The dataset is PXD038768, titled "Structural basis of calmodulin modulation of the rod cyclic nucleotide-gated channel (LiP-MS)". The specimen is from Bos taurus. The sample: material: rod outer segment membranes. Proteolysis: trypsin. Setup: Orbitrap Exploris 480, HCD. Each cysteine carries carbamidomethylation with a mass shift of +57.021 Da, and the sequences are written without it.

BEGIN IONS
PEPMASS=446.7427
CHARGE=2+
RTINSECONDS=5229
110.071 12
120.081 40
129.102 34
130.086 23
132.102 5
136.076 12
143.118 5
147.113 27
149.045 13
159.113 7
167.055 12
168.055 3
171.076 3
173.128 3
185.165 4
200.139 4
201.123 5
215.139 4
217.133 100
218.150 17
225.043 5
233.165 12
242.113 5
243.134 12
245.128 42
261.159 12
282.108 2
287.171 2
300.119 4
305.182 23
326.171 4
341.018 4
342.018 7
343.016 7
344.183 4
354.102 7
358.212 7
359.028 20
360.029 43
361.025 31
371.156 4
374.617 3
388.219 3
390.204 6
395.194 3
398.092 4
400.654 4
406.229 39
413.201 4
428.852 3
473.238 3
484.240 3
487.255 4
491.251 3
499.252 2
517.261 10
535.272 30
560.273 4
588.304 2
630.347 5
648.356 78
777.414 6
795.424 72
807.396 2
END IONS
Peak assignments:
120.081: F immonium
129.102: y1-H2O
130.086: y1-NH3
147.113: y1
200.139: y2-H2O
201.123: y2-NH3
215.139: internal IE-CO
217.133: a2
218.150: y2
233.165: internal FI-CO
243.134: internal IE
245.128: b2
261.159: internal FI
287.171: y3-H2O
305.182: y3
326.171: internal IET-H2O
344.183: internal IET
358.212: b3
388.219: y4-H2O
390.204: internal FIE
406.229: y4
487.255: b4
491.251: internal FIET
517.261: y5-H2O
535.272: y5
588.304: b5
630.347: y6-H2O
648.356: y6
777.414: y7-H2O
795.424: y7
Likeliest peptide: PFIETSAK
Assignment confidence: about even
Alternative assignments: PFLETSAK (about even)